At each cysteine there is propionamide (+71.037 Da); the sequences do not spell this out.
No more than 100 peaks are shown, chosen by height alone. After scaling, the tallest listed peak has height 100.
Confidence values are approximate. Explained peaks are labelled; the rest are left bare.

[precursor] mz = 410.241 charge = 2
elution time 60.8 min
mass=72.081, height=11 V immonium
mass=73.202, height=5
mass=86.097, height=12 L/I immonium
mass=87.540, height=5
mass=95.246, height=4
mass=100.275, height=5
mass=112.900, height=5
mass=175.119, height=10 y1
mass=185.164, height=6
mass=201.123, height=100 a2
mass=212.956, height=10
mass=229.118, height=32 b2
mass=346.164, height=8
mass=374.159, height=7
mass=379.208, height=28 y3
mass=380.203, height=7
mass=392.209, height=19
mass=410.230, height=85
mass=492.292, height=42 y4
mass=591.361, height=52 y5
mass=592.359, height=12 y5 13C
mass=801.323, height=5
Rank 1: DIVLGFR
Estimated probability: 99%
Monoisotopic mass: 818.4650 Da
Intensity explained: 64%
From protein: D-amino acid oxidase (DAO, A0AAA9TVT1)
Taxon: Bos taurus
Precursor neutral mass: 818.467 Da
Order not fixed by the main ion series: D1-I2, G5-F6

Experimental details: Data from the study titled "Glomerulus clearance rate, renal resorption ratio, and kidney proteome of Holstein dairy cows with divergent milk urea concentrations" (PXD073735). Sample origin: Bos taurus. Recorded for this sample: strain: German Holstein; material: kidney cortex and medulla; medium: total mixed ration, 15% crude protein. The digest was prepared with trypsin. The mass spectrometer was Q Exactive HF.